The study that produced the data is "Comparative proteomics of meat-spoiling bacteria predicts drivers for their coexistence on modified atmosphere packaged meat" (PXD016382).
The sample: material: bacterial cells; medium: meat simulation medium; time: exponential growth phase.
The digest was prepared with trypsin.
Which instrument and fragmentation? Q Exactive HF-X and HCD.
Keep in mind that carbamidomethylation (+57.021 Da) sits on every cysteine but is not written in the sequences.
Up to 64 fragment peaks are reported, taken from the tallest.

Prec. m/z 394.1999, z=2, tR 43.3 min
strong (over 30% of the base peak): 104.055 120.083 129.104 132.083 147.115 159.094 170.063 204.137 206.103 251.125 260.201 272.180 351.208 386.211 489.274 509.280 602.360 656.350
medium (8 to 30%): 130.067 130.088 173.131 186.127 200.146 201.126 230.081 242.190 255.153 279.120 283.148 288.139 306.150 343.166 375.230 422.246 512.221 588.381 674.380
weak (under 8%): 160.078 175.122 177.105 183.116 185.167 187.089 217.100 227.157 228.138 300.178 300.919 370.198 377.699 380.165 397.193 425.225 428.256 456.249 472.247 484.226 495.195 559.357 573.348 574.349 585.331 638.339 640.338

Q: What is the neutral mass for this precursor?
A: (m/z − 1.00728) × 2 = 786.385 Da.

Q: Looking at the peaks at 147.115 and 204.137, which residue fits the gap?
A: The peaks are 57.022 apart, matching glycine (G) with residue mass 57.021.

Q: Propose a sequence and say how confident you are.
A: MFSAFGK (very strong, 99%)

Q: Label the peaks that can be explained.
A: {"147.115": "y1", "204.137": "y2", "351.208": "y3", "422.246": "y4", "509.280": "y5", "656.350": "y6", "279.120": "b2", "129.104": "y1-H2O", "130.088": "y1-NH3", "186.127": "y2-H2O", "638.339": "y6-H2O", "251.125": "a2", "288.139": "internal FSA-H2O", "306.150": "internal FSA", "104.055": "imm M", "120.083": "imm F"}

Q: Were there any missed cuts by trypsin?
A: The peptide contains none.

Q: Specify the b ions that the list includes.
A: b2.